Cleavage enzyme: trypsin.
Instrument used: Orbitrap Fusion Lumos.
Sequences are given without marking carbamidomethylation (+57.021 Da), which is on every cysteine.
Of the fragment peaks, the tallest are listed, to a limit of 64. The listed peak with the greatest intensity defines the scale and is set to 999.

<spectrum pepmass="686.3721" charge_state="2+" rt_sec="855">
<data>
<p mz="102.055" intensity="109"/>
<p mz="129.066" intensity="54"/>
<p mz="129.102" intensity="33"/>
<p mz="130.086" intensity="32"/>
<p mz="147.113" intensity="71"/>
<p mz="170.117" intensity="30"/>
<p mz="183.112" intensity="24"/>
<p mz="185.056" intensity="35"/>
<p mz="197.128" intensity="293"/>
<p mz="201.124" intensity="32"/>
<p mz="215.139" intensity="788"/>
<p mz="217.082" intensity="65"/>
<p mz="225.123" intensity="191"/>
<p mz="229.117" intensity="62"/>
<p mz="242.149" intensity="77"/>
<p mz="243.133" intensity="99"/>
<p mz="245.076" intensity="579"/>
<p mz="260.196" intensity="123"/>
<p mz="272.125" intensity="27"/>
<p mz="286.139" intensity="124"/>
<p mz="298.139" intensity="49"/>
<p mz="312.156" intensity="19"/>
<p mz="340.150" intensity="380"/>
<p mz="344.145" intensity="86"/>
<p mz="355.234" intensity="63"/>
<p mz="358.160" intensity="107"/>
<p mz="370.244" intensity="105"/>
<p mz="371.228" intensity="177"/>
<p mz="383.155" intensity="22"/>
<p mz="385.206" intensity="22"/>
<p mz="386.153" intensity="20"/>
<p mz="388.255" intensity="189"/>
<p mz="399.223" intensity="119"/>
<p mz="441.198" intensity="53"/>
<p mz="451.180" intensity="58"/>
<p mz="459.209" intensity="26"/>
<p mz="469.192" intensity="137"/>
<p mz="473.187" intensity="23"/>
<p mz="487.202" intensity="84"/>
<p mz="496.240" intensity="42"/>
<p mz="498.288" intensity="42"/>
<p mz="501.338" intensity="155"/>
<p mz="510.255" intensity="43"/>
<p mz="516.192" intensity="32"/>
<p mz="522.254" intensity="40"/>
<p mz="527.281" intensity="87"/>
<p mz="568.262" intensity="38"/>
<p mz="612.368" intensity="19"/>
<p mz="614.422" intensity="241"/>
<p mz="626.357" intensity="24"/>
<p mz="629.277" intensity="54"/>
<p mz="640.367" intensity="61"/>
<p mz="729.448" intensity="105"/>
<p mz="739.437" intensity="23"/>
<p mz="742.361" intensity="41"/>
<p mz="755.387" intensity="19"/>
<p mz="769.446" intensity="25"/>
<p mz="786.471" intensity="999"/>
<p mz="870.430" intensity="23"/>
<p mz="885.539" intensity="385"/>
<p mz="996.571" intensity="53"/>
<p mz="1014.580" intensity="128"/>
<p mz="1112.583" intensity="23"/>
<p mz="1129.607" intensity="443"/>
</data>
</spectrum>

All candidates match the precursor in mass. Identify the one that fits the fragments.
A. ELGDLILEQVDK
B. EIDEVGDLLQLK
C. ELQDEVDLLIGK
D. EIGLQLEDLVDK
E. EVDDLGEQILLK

The answer is EIDEVGDLLQLK, option B. b and y ion matches: 3 for A, 13 for B, 3 for C, 3 for D and 6 for E.

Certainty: firm
Labelled peaks:
* 786.471 = y(7)
* 215.139 = a(2)
* 245.076 = internal DE
* 1129.607 = y(10)
* 885.539 = y(8)
* 340.150 = b(3)-H2O
* 614.422 = y(5)
* 225.123 = b(2)-H2O
* 388.255 = y(3)
* 371.228 = y(3)-NH3
* 501.338 = y(4)
* 469.192 = b(4)-H2O
* 1014.580 = y(9)
* 286.139 = internal EVG
* 260.196 = y(2)
* 399.223 = internal GDLL
* 102.055 = a(1)
* 358.160 = b(3)
* 729.448 = y(6)
* 370.244 = y(3)-H2O
* 243.133 = b(2)
* 344.145 = internal DEV
* 487.202 = b(4)
* 242.149 = internal LQ
* 147.113 = y(1)
* 217.082 = internal DE-CO
* 355.234 = internal LLQ
* 229.117 = internal ID
* 996.571 = y(9)-H2O
* 568.262 = b(5)-H2O
* 129.102 = y(1)-H2O
* 130.086 = y(1)-NH3
* 201.124 = internal ID-CO
* 272.125 = internal VGD
* 459.209 = a(4)
* 769.446 = y(7)-NH3
* 1112.583 = y(10)-NH3
* 385.206 = internal VGDL